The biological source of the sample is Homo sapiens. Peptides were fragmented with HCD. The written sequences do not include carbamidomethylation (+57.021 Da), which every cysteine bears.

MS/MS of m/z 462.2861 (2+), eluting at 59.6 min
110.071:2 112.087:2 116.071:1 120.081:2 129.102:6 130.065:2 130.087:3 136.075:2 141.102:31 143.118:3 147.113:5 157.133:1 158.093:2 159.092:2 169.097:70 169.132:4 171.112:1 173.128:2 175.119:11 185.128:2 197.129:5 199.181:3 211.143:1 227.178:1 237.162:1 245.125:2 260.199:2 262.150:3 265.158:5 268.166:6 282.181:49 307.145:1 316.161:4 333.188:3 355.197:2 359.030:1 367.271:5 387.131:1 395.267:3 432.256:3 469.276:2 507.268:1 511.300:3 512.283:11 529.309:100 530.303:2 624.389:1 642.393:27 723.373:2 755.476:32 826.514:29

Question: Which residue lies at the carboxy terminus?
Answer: Arginine, written R.

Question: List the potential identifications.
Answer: PALLPVASR [confident]

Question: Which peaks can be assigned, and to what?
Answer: 529.31 = y5; 169.10 = b2; 282.18 = b3; 755.48 = y7; 141.10 = a2; 826.51 = y8; 642.39 = y6; 512.28 = y5-NH3; 175.12 = y1; 268.17 = PVA internal; 197.13 = PV internal; 367.27 = a4; 265.16 = y5²⁺; 316.16 = y3-NH3; 169.13 = PV-CO internal; 333.19 = y3; 432.26 = y4; 511.30 = y5-H2O; 262.15 = y2; 143.12 = VA-CO internal; 395.27 = b4; 158.09 = y1-NH3; 245.13 = y2-NH3; 355.20 = PVAS internal; 112.09 = immonium R-NH3; 185.13 = AL internal; 157.13 = AL-CO internal; 171.11 = VA internal; 211.14 = LP internal

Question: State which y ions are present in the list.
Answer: y1, y2, y3, y4, y5, y6, y7 and y8.

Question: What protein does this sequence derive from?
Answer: Protein CutA (CUTA, O60888), residues 25 to 33.

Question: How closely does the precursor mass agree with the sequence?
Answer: The error is -2.5 ppm relative to the theoretical m/z of 462.2873.

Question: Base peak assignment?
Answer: The peak at m/z 529.309 belongs to y5, i.e. the last 5 residues (PVASR), charge 1+.